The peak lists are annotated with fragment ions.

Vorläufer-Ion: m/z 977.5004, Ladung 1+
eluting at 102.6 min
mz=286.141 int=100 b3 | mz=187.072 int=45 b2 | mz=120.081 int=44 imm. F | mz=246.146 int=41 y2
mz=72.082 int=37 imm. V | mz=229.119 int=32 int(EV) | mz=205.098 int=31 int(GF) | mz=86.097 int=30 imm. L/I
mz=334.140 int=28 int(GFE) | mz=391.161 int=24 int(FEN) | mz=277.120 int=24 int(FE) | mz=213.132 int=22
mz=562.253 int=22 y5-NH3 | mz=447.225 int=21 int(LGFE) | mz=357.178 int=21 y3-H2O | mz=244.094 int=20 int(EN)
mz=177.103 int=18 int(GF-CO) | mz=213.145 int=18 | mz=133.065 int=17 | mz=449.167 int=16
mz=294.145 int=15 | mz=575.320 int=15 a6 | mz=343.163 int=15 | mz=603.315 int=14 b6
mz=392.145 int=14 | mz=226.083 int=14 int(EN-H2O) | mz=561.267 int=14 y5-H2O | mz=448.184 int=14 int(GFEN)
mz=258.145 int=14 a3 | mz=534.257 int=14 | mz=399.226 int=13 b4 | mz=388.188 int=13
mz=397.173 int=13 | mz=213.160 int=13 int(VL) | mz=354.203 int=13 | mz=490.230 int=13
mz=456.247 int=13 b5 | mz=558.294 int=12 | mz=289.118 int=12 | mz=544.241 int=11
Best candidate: GEVLGFENL (99%)
Modified residues: none | Monoisotopic mass: 976.4866 Da | Precursor mass error: +6.7 ppm | Matched intensity: 75% | Cleavages seen: 6 of 8 | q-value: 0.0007 | Protein match: Importin-9 (IPO9, Q96P70)

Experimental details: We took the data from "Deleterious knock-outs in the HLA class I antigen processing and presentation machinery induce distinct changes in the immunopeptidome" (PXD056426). Organism(s): Homo sapiens. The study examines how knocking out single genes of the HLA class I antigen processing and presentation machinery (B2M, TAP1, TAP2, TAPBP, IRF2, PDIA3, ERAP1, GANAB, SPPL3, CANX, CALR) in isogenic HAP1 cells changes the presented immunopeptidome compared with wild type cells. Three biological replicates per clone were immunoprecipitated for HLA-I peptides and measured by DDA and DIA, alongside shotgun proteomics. Conditions of this sample: strain: HAP1; material: cultured cells; extract: HLA class I immunopeptides (W6/32 immunoprecipitation). Digestion: none; peptides measured without protease treatment. The spectra come from Q Exactive HF, and fragmentation was by HCD.